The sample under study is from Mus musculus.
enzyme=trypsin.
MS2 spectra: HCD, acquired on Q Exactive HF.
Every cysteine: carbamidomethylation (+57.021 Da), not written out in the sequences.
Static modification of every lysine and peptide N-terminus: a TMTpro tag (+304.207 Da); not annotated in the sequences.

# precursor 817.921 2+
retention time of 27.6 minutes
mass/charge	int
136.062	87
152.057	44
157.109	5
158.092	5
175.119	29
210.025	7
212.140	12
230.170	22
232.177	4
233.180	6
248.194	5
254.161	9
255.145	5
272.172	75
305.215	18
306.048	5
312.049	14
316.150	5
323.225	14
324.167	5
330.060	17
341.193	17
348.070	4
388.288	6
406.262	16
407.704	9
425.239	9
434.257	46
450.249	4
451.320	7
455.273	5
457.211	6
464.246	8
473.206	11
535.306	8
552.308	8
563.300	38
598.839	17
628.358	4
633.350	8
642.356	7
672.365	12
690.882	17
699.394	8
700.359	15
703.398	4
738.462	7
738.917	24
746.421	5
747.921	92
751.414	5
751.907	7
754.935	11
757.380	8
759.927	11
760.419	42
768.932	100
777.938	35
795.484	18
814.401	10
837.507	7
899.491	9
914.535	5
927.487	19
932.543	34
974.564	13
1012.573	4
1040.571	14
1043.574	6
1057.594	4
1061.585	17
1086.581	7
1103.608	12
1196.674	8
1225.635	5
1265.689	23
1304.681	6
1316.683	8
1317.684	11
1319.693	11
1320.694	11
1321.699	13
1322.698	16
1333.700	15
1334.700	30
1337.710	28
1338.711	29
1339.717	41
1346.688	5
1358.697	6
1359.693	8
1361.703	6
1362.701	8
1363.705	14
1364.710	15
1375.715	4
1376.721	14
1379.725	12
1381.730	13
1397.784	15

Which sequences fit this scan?
EEHGGLIRS(ph)PR
Reliability: 0.99

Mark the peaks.
175.119 [y1 +R], 272.172 [y2 +P], 434.257 [b1 +E], 563.300 [b2 +E], 700.359 [b3 +H], 757.380 [b4 +G], 814.401 [b5 +G], 407.704 [b5(2+)], 927.487 [b6 +L], 464.246 [b6(2+)], 1040.571 [b7 +I], 1196.674 [b8 +R], 598.839 [b8(2+)], 157.109 [y1-H2O], 158.092 [y1-NH3], 254.161 [y2-H2O], 255.145 [y2-NH3], 341.193 [y3-H3PO4], 837.507 [y8-H3PO4], 974.564 [y9-H3PO4], 1103.608 [y10-H3PO4], 552.308 [y10-H3PO4(2+)], 1265.689 [b9-H3PO4], 633.350 [b9-H3PO4(2+)], 406.262 [a1], 535.306 [a2], 672.365 [a3], 899.491 [a6], 1012.573 [a7], 768.932 [p-H3PO4(2+)], 305.215 [intact tag]

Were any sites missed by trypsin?
n = 1; after R8.